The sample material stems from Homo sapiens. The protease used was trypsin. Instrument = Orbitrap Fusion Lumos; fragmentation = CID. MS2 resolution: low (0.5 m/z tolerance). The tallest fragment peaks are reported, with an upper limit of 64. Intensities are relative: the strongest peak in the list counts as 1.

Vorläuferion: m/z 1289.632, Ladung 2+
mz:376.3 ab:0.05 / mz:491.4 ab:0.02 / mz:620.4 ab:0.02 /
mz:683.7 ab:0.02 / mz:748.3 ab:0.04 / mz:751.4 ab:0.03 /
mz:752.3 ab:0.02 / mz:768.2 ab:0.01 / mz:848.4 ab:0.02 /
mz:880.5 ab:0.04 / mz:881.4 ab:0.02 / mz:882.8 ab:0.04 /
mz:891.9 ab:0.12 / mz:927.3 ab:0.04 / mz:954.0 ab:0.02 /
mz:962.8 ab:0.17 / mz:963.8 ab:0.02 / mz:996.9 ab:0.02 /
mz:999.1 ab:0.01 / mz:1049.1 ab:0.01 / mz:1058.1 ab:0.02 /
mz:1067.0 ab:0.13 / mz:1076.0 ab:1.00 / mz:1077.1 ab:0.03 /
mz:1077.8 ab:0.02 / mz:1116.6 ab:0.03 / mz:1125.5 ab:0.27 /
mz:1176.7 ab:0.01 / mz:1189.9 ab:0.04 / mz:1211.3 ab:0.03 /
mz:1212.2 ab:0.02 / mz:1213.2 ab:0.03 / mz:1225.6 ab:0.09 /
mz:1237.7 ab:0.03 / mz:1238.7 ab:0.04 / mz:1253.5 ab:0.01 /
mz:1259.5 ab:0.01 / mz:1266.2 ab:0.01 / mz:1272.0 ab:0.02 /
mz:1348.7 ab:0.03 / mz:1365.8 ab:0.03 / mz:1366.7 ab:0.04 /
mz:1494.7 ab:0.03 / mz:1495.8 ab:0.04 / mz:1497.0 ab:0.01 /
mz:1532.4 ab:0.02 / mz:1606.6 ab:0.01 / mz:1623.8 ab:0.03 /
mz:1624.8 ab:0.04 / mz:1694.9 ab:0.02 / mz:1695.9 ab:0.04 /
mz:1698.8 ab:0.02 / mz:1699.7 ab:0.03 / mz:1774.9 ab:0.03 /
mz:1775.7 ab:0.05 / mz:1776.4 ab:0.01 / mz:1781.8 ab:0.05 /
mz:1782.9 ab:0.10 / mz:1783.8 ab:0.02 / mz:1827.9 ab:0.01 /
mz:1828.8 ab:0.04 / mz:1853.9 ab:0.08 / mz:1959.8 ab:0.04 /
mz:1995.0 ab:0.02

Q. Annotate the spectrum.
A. 376.3 is y1+ +K(tmt); 491.4 is y2+ +D; 620.4 is y3+ +E; 751.4 is y4+ +M; 880.5 is y5+ +E; 1237.7 is y6+ +K(tmt); 1365.8 is y7+ +Q; 1494.7 is y8+ +E; 1623.8 is y9+ +E; 1694.9 is y10+ +A; 1781.8 is y11+ +S; 891.9 is y11++; 962.8 is y13++ +AA; 1076.0 is y15++ +PE; 1125.5 is y16++ +V; 1189.9 is y17++ +E; 1225.6 is y18++ +A; 1698.8 is b14+; 1827.9 is b15+ +E; 1348.7 is y7-NH3+; 1067.0 is y15-H2O++ or y15-NH3++; 881.4 is y5+ isotope

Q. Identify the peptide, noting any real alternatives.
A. (ac)-SAEVPEAASAEEQK(tmt)EMEDK(tmt) (0.99)

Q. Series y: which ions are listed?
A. y1, y2, y3, y4, y5, y6, y7, y8, y9, y10, y11, y13, y15, y16, y17 and y18.